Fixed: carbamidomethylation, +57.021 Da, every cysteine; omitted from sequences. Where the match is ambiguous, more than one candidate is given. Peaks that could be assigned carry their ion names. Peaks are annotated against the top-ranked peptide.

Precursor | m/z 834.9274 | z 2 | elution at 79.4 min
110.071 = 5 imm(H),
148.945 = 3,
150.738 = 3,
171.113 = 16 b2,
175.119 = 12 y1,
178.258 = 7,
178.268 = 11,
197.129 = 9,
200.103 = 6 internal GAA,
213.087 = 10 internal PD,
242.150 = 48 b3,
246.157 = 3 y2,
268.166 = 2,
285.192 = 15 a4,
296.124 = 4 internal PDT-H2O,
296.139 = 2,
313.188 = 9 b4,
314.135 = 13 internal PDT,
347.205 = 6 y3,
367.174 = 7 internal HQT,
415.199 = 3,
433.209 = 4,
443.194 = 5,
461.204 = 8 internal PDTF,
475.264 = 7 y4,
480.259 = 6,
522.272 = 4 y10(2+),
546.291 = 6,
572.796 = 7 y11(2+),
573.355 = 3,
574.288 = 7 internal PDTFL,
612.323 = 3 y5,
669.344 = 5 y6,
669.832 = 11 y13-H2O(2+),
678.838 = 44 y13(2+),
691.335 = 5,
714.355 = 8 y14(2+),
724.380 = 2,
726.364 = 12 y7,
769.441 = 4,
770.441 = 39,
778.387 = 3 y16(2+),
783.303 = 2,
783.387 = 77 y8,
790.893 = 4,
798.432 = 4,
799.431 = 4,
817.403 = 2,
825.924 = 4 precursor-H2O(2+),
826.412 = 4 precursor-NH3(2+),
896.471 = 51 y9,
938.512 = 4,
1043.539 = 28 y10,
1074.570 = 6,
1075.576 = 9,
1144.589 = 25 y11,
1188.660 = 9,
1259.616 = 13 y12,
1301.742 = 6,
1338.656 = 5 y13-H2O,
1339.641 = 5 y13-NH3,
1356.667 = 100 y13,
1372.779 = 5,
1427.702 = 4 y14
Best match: IGAAPDTFLGGGHQTAR
Estimated probability: 99%
PTMs: none
Monoisotopic mass: 1667.8380 Da
Share of listed intensity explained: 78%
Backbone bonds with an ion: 16 of 16
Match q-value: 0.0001
Protein: Probable oxidoreductase protein (RHE_CH02051, Q2K8K1)
Observed mass: 1667.840 Da

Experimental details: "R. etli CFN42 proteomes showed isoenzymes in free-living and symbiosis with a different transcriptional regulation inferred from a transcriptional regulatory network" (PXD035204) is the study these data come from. The sample originates from Rhizobium etli CFN 42. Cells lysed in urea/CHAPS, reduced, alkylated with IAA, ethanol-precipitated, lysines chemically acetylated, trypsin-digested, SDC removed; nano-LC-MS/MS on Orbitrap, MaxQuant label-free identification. Experimental condition: strain: CFN42; material: free-living cells; setting: free-living culture; time: 6 h growth; medium: minimal medium with ammonium chloride and succinate. The peptides come from proteins digested with trypsin. The mass spectrometer used was LTQ, with HCD as the fragmentation method.